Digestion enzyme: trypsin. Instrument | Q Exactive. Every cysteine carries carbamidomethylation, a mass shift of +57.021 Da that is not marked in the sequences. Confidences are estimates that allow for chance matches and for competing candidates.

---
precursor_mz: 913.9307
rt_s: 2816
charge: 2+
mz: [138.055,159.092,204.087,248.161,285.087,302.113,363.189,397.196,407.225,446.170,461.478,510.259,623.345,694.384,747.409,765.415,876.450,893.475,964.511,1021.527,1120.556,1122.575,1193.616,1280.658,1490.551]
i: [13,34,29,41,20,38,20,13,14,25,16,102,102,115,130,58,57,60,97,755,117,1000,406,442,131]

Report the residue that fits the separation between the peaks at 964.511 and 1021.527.
Observed 57.016, residue mass 57.021, matched to glycine (G).

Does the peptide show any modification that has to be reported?
None.

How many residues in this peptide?
Length: 18 residues.

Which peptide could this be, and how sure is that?
GSWDTSATGAQAALFDTK (confidence 99%)

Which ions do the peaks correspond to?
248.161  y(2)
363.189  y(3)
510.259  y(4)
623.345  y(5)
694.384  y(6)
765.415  y(7)
893.475  y(8)
964.511  y(9)
1021.527  y(10)
1122.575  y(11)
1193.616  y(12)
1280.658  y(13)
446.170  b(4)
747.409  y(7)-H2O
876.450  y(8)-NH3
302.113  WD internal
159.092  immonium W

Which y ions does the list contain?
y2, y3, y4, y5, y6, y7, y8, y9, y10, y11, y12 and y13.

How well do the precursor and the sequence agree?
Referenced to the computed m/z of 913.9314, the error is -0.8 ppm.

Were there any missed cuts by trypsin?
Missed cleavages: none.